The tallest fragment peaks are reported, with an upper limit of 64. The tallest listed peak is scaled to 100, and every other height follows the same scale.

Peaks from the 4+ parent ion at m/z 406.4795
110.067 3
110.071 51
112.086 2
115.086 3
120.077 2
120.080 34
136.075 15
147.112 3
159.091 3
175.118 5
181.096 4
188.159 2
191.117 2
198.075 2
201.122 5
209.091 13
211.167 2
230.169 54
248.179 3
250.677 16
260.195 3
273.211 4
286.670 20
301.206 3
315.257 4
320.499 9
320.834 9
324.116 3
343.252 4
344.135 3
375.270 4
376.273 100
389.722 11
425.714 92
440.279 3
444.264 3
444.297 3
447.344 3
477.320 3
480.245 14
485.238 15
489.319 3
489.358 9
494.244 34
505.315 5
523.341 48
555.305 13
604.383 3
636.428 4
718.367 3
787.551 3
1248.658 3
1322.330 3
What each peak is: 376.27 y1; 523.34 y2; 636.43 y3; 301.21 b1; 286.67 b3^2; 425.71 b5^2; 494.24 b6^2; 440.28 b2-17; 555.31 b3-17; 718.37 b4-17; 485.24 b6-18^2; 273.21 a1; 110.07 immonium H; 112.09 immonium R-17; 120.08 immonium F; 136.08 immonium Y; 230.17 intact tag
Top candidate: [+229.1629]-ARDYDHLFK[+229.1629] [99%]
Mods: a TMT 6/10/11-plex tag on the N-terminus and a TMT 6/10/11-plex tag on K9 | Formula: C69[13C]8H117N17[15N]2O19 | Theoretical neutral mass: 1621.8982 Da | Precursor mass error: -5.7 ppm | Share of listed intensity explained: 74% | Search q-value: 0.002 | Order taken from the database: R2-D3, Y4-D5

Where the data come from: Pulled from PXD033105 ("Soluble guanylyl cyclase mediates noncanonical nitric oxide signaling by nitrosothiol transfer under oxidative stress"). Species listed for the study: Mus musculus and Rattus norvegicus. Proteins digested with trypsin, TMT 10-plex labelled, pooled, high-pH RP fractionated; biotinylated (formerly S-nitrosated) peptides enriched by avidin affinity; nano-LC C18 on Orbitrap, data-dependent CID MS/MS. Proteins were cut into peptides with trypsin. Instrument | Q Exactive HF.